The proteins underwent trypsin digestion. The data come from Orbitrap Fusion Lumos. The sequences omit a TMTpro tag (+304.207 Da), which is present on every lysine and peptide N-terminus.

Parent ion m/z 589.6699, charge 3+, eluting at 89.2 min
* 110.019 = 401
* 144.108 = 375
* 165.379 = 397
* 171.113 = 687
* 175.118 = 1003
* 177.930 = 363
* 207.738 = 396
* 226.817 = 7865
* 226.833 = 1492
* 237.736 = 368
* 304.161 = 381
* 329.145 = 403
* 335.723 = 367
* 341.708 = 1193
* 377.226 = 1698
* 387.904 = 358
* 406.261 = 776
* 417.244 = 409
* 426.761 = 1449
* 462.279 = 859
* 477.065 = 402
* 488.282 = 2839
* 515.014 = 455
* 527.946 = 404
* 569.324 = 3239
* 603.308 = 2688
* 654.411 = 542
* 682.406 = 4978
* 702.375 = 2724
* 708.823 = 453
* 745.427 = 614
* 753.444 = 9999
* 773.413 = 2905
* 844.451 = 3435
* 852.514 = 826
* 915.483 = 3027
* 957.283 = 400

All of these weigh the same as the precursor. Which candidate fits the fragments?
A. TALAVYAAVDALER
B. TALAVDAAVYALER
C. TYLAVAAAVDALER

The answer is C, TYLAVAAAVDALER. Matched ions (b and y): 9 for A, 5 for B and 14 for C.

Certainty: secure, 99%
Annotated peaks: 175.118 (y1), 304.161 (y2), 417.244 (y3), 488.282 (y4), 603.308 (y5), 702.375 (y6), 773.413 (y7), 844.451 (y8), 915.483 (y9), 406.261 (b1), 569.324 (b2), 682.406 (b3), 753.444 (b4), 852.514 (b5), 654.411 (a3), 171.113 (AV internal)